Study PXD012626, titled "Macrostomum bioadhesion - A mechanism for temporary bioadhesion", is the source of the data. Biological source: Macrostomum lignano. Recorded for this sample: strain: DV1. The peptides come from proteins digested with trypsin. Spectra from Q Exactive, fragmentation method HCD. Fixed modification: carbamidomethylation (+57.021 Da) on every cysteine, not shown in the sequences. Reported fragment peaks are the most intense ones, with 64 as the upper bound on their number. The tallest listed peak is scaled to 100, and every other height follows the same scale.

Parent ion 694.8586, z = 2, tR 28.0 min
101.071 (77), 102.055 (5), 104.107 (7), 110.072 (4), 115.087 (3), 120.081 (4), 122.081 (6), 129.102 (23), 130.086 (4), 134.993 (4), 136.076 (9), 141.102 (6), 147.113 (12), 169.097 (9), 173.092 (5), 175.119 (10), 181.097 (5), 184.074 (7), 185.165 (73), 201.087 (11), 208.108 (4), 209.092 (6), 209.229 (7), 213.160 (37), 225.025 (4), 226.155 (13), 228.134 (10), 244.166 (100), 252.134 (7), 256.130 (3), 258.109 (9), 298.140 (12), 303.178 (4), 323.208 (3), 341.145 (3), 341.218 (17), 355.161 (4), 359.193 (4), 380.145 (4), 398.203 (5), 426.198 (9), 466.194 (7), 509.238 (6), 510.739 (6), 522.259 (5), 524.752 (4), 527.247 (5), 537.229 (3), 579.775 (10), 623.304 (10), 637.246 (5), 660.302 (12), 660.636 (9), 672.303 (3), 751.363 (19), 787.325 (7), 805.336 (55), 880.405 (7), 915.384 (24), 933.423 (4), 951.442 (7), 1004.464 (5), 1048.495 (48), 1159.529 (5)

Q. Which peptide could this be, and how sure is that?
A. LVQPAEGATYDPK (secure, 99%)

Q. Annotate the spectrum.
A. 244.166 = y2, 101.071 = imm(Q), 185.165 = a2, 1048.495 = y10, 213.160 = b2, 129.102 = y1-H2O, 751.363 = y7, 341.218 = b3, 226.155 = y2-H2O, 147.113 = y1, 298.140 = int(PAE), 201.087 = int(AE), 579.775 = y11-H2O^2, 623.304 = y5, 228.134 = int(VQ), 258.109 = int(AEG), 169.097 = int(PA), 136.076 = imm(Y), 426.198 = int(QPAE), 880.405 = y8, 951.442 = y9, 141.102 = int(PA-CO), 102.055 = imm(E), 527.247 = int(PAEGAT), 522.259 = y4, 173.092 = int(AT), 1159.529 = y11-NH3, 524.752 = y10^2, 355.161 = int(PAEG), 359.193 = y3, 130.086 = y1-NH3, 380.145 = int(TYD), 323.208 = b3-H2O